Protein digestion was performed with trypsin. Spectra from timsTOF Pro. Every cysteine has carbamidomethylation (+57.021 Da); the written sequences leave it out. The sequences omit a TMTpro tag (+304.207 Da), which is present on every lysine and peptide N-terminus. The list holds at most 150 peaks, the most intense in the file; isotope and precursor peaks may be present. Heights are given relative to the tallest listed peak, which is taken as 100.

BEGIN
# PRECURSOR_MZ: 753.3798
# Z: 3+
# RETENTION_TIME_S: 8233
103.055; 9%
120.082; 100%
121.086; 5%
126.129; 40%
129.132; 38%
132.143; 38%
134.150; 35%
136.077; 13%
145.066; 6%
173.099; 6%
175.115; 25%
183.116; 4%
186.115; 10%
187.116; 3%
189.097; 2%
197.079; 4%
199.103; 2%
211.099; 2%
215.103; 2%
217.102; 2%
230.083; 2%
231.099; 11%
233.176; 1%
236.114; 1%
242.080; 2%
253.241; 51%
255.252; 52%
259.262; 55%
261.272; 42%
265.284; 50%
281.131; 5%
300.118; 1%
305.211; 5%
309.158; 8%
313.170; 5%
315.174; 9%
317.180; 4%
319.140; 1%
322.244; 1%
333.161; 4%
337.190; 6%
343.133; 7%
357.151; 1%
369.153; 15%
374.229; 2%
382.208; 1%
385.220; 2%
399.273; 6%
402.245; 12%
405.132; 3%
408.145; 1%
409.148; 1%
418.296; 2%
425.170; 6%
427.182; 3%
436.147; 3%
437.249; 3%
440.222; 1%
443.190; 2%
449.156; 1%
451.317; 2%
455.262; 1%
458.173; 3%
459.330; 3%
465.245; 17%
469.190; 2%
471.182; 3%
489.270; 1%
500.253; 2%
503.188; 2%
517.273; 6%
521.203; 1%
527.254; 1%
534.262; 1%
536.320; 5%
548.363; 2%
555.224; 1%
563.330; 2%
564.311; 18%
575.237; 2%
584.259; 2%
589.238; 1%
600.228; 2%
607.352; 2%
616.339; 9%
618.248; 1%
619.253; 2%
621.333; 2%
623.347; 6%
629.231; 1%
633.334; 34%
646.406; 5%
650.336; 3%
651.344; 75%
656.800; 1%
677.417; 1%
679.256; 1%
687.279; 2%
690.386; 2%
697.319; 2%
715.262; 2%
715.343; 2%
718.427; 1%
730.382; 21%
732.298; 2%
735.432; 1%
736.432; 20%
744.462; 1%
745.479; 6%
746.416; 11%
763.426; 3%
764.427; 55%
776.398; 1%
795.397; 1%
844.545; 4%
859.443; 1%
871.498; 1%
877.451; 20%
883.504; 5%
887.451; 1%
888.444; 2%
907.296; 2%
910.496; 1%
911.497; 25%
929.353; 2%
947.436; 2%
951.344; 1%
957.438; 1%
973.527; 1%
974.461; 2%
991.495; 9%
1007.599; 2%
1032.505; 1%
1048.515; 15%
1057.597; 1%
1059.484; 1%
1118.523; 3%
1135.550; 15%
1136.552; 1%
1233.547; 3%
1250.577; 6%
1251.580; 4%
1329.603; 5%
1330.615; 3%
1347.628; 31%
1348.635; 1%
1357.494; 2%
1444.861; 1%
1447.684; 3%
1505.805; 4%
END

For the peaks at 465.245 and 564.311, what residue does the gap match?
The residue mass of valine (V) is 99.068, which matches the gap of 99.066.

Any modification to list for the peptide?
No, there is none to report.

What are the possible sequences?
CVSIFPDSGNFNVDNIR, high

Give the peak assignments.
120.082 imm. F
121.086 imm. F M+1
126.129 reporter ion
129.132 reporter ion
132.143 reporter ion
134.150 reporter ion
215.103 int. VD
300.118 int. PDS
319.140 int. GNF
385.220 y_3-NH3
402.245 y_3
437.249 a_1
443.190 int. NVDN
465.245 b_1
471.182 int. PDSGN
517.273 y_4
536.320 a_2
564.311 b_2
616.339 y_5
618.248 int. PDSGNF
623.347 a_3
633.334 b_3-H2O
651.344 b_3
730.382 y_6
736.432 a_4
746.416 b_4-H2O
764.427 b_4
859.443 y_7-H2O
877.451 y_7
883.504 a_5
888.444 y_16-H2O++
911.497 b_5
974.461 y_8-NH3
991.495 y_8
1048.515 y_9
1118.523 y_10-NH3
1135.550 y_10
1136.552 y_10 M+1
1233.547 y_11-NH3
1250.577 y_11
1251.580 y_11 M+1
1347.628 y_12
1348.635 y_12 M+1